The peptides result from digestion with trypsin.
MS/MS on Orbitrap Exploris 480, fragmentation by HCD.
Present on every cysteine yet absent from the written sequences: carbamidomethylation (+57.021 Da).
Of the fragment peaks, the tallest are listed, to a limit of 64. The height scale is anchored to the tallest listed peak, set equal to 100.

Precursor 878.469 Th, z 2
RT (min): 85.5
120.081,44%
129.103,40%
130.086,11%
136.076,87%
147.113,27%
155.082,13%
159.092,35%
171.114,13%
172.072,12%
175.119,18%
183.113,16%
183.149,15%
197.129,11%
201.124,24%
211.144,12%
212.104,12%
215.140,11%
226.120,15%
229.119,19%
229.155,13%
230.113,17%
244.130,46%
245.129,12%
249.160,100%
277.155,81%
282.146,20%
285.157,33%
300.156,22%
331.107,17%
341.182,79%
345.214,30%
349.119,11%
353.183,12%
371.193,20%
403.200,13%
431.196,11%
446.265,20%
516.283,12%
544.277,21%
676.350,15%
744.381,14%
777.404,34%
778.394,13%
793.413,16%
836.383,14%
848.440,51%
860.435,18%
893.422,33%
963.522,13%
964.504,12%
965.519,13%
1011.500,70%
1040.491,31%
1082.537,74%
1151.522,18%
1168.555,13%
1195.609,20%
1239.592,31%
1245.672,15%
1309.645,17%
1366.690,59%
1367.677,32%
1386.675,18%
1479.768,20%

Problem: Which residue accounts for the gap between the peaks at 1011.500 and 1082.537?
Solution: That is a gap of 71.037, so it matches alanine (A) (residue mass 71.037).

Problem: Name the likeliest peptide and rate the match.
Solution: LYIGNLAYATTEGELK (0.90)

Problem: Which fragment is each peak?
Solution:
a2 249.160
immonium Y 136.076
b2 277.155
y10 1082.537
y9 1011.500
y13 1366.690
y8 848.440
y1-H2O 129.103
y7 777.404
int IGN 285.157
b13 1367.677
y1 147.113
int GEL 300.156
b5-NH3 544.277
y14 1479.768
y11 1195.609
y4 446.265
int GEL-H2O 282.146
y12 1309.645
y6 676.350
int IG 171.114
int GN 172.072
y1-NH3 130.086